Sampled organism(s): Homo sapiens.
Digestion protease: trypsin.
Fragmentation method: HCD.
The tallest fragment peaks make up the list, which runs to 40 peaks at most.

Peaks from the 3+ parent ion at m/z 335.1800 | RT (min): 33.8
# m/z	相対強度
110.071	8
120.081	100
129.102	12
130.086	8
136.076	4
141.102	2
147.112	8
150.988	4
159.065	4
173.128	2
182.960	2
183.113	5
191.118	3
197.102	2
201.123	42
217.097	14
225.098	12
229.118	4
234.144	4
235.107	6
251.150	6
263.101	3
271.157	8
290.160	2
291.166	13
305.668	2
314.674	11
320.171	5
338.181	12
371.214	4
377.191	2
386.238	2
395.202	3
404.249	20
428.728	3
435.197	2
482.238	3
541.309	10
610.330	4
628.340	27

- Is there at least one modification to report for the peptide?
  Yes: deamidation on N2.

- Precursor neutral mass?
  The calculation (m/z − 1.00728) × 3 returns 1002.518 Da.

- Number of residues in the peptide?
  It contains 9 residues.

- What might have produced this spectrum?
  1. FN[+0.9840]LSHLGSK (prob. 0.90)

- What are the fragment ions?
  147.11 = y1, 234.14 = y2, 291.17 = y3, 404.25 = y4, 541.31 = y5, 271.16 = y5(2+), 628.34 = y6, 314.67 = y6(2+), 371.21 = y7(2+), 428.73 = y8(2+), 263.10 = b2, 129.10 = y1-18, 130.09 = y1-17, 386.24 = y4-18, 610.33 = y6-18, 305.67 = y6-18(2+), 235.11 = a2, 173.13 = int(LS-28), 183.11 = int(LS-18), 197.10 = int(SH-28), 201.12 = int(LS), 225.10 = int(SH), 229.12 = int(N[+0.9840]L), 251.15 = int(HL), 320.17 = int(LSH-18), 338.18 = int(LSH), 395.20 = int(SHLG), 110.07 = immonium H, 120.08 = immonium F

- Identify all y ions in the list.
  y1, y2, y3, y4, y5, y6, y7 and y8.

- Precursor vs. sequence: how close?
  The theoretical value, m/z 335.1784, yields a relative error of +4.7 ppm.

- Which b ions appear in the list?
  b2.